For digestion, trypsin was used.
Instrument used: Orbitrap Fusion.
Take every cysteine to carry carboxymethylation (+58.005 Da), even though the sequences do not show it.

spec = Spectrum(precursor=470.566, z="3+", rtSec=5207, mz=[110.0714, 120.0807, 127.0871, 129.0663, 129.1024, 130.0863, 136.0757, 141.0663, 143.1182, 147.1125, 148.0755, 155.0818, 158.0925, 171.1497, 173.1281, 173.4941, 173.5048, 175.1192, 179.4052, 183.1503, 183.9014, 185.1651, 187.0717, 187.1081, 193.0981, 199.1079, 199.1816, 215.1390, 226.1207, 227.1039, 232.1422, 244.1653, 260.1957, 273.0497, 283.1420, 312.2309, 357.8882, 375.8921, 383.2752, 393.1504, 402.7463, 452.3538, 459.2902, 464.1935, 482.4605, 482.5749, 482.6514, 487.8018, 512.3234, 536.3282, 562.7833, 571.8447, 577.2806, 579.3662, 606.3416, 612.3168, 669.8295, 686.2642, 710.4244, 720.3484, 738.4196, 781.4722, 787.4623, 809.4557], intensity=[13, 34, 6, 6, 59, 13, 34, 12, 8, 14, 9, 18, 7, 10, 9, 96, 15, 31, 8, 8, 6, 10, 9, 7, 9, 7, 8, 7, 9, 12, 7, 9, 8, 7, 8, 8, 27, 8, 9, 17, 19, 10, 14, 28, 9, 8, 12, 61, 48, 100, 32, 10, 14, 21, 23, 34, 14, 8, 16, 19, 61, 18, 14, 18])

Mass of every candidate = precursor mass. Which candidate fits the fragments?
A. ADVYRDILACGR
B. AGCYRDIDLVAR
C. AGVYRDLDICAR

Best fit: A
Looking at matched b and y ions, we get 8 for A, 3 for B and 3 for C.

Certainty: 0.99
Fragment matches:
175.1192 → y1
232.1422 → y2
464.1935 → y4
577.2806 → y5
562.7833 → y9(2+)
612.3168 → y10(2+)
669.8295 → y11(2+)
187.0717 → b2
158.0925 → y1-NH3
136.0757 → imm Y